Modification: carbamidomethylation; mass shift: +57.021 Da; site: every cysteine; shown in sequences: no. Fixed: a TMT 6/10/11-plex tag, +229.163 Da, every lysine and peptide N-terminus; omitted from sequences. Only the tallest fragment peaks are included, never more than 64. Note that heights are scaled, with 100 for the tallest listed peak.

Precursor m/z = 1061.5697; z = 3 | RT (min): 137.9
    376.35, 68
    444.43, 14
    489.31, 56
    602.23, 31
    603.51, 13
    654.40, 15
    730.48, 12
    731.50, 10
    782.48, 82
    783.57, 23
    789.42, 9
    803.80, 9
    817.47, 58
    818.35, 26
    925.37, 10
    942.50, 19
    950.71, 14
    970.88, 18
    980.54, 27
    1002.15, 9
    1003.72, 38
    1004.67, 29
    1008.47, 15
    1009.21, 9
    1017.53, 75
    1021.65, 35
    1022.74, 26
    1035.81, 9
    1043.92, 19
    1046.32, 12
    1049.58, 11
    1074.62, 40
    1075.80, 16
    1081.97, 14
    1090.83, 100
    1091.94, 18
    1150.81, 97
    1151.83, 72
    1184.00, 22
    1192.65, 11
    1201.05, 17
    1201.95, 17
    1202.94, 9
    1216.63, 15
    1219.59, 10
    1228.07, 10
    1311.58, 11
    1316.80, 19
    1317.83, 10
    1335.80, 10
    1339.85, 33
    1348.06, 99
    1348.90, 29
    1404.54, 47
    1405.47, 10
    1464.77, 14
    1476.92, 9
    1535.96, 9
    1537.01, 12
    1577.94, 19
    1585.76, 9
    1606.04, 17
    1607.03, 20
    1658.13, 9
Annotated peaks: 376.35 = y1 | 489.31 = y2 | 730.48 = y4 | 817.47 = y5 | 1003.72 = y6 | 1074.62 = y7 | 1316.80 = y9 | 1476.92 = y10 | 1577.94 = y11 | 789.42 = y11 2+ | 1201.05 = y20 2+ | 444.43 = b2 | 654.40 = b4 | 782.48 = b5 | 950.71 = b7 | 1021.65 = b8 | 1150.81 = b9 | 1606.04 = b14 | 803.80 = b14 2+ | 1090.83 = b19 2+ | 1184.00 = b20 2+ | 1348.06 = b23 2+ | 1404.54 = b24 2+ | 1046.32 = b18-H2O 2+ | 602.23 = y3 or y8 2+ | 925.37 = y14 2+ or b16-H2O 2+ | 783.57 = b5 iso1 | 818.35 = y5 iso1 | 1022.74 = b8 iso1 | 1075.80 = y7 iso1 | 1151.83 = b9 iso1 | 1317.83 = y9 iso1 | 1607.03 = b14 iso1
First choice: ITPLQPAAEPSEAATCNQAWSQILK
ID confidence: firm
Alternative assignments: n/a
Modifications: only the fixed ones | Molecular formula: C135[13C]8H230N34[15N]2O43S | Error: +0.8 ppm | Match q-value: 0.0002 | Order not shown by the fragments: I1-T2, P3-L4, P6-A7, P10-A14, N17-Q18, Q22-I23

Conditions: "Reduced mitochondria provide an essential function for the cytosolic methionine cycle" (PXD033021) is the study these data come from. The sample originates from Paratrimastix pyriformis. Sample conditions: material: cells; tmt channels: differential centrifugation subcellular fractions (LOPIT). The protein sample was treated with trypsin for digestion. Measured on Orbitrap Fusion (CID). Low-resolution MS/MS; allow 0.5 m/z on fragment masses.